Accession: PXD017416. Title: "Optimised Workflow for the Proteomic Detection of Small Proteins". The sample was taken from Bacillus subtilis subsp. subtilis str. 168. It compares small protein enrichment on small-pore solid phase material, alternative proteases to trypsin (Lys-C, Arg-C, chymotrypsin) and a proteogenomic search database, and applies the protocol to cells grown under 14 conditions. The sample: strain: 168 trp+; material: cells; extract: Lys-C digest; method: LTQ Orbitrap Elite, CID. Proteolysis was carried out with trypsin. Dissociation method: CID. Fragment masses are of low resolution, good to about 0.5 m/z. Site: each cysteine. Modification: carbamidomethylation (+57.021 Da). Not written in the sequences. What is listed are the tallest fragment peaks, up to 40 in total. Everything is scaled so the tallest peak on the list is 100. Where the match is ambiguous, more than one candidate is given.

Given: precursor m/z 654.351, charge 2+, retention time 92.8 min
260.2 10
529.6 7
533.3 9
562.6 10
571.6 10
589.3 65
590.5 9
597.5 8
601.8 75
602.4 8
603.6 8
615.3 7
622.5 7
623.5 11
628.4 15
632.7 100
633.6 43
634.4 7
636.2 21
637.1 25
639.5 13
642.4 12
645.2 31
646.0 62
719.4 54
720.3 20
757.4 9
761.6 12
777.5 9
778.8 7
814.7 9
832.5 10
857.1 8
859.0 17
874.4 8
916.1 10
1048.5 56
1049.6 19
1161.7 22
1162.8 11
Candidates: {"[+43.0058]-AYRIGDLSELK": 0.75}
Explained peaks: {"260.2": "y2 or b2-18", "589.3": "y5", "590.5": "y5 M+1", "597.5": "y10^2", "645.2": "p-18^2", "719.4": "b6", "720.3": "b6 M+1", "761.6": "y7", "832.5": "b7", "874.4": "y8", "1048.5": "b9", "1049.6": "b9 M+1", "1161.7": "b10", "1162.8": "b10 M+1"}